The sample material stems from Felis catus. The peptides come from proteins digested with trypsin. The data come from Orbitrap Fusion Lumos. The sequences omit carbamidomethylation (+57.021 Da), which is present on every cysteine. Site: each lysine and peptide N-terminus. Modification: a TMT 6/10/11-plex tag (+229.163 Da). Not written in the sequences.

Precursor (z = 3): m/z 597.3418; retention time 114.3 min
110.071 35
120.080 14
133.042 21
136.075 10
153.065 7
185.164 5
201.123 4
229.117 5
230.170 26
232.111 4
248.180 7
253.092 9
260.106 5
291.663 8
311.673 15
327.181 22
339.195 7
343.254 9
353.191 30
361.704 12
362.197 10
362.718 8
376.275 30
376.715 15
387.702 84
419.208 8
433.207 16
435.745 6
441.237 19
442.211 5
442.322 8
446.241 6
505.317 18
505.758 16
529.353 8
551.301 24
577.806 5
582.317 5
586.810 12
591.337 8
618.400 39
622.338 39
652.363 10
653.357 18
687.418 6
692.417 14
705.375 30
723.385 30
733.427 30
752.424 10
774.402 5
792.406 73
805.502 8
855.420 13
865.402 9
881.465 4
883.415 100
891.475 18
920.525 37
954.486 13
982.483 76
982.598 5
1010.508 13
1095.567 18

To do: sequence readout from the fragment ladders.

The precursor has m/z 597.3418 and charge 3+, which gives a neutral mass of 1789.004 Da.

y series (read from the C-terminus; start 19.018, water plus a proton):
y1 376.275: +357.257 = K(+229.16)
y2 505.317: +129.042 = E
y3 618.400: +113.083 = L/I
y4 733.427: +115.027 = perhaps D
Gap between the last y ion and the whole peptide (MH+): 1056.58 = unidentified residues

b ions in order from the N-terminus, measured from a proton (1.007):
b1 343.254: +342.247 = L/I with the terminal +229.16
b2 442.322: +99.068 = V
b3 529.353: +87.031 = S
b4 692.417: +163.064 = Y
b5 805.502: +113.085 = L/I
b6 920.525: +115.023 = D

Between the cleavages of b 920.525 and y 733.427, by the precursor mass: 137.07 = H

From these steps alone: LVSYLDH[115.027 Da]LEK. L = Leu or Ile.

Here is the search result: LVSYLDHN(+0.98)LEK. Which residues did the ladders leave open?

- N(+0.98): calculated 115.027, observed 115.027
Calculated mass 1789.003 Da; observed 1789.004 Da.

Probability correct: 99%
Identified fragments: 110.07 (imm(H)) | 136.08 (imm(Y)) | 230.17 (intact tag) | 343.25 (b1) | 376.28 (y1) | 435.75 (y5(2+)) | 442.32 (b2) | 505.32 (y2) | 529.35 (b3) | 577.81 (b8-H2O(2+)) | 586.81 (b8(2+)) | 591.34 (p-H2O(3+)) | 618.40 (y3) | 692.42 (b4) | 733.43 (y4) | 805.50 (b5) | 920.53 (b6)